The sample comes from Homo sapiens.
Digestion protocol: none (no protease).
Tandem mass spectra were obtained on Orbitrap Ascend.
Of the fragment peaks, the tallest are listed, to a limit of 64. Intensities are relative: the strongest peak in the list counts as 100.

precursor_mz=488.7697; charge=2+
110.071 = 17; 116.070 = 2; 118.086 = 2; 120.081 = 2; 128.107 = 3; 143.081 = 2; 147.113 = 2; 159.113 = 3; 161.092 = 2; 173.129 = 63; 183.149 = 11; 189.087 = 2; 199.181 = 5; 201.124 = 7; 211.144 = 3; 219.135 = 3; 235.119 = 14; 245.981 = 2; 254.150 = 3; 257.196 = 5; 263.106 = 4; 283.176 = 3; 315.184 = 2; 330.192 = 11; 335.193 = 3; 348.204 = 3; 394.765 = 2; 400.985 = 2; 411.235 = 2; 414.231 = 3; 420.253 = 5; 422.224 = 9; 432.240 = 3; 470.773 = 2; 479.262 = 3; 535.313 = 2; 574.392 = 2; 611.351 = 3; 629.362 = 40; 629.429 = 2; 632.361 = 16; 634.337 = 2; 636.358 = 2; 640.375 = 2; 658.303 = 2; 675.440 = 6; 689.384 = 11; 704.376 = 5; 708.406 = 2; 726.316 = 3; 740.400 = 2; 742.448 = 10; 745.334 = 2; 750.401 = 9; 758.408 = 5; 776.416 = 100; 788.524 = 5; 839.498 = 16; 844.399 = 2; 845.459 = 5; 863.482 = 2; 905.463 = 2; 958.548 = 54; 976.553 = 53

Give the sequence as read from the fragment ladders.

The precursor at m/z 488.7697 with charge 2+ has a neutral mass of 975.525 Da.

y-ion ladder, read starting at the C-terminus, from H2O plus a proton (19.018):
y1 147.113: +128.095 = K
y3 335.193: +188.080 = possibly G + M, or S + T (order not shown)
y4 422.224: +87.031 = S
y5 535.313: +113.089 = L/I
y6 632.361: +97.048 = P
y7 689.384: +57.023 = G
y8 776.416: +87.032 = S
Interval from the last y ion to the full peptide (MH+): 200.12 = possibly L/I + S, or T + V (order not shown)

The steps fix [gap 200.12]SGPLS[gap 188.080]K, where a mass stands for residues that they leave open. L = Leu or Ile.

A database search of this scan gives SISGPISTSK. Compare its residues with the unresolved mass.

Gap 200.12 -> SI (200.116)
Gap 188.080 -> TS (188.080)
Its calculated mass is 975.524 Da, and the precursor gives 975.525.

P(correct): 99%
Peaks accounted for: 147.113 y1, 335.193 y3, 422.224 y4, 535.313 y5, 632.361 y6, 689.384 y7, 776.416 y8, 201.124 b2, 758.408 y8-H2O, 173.129 a2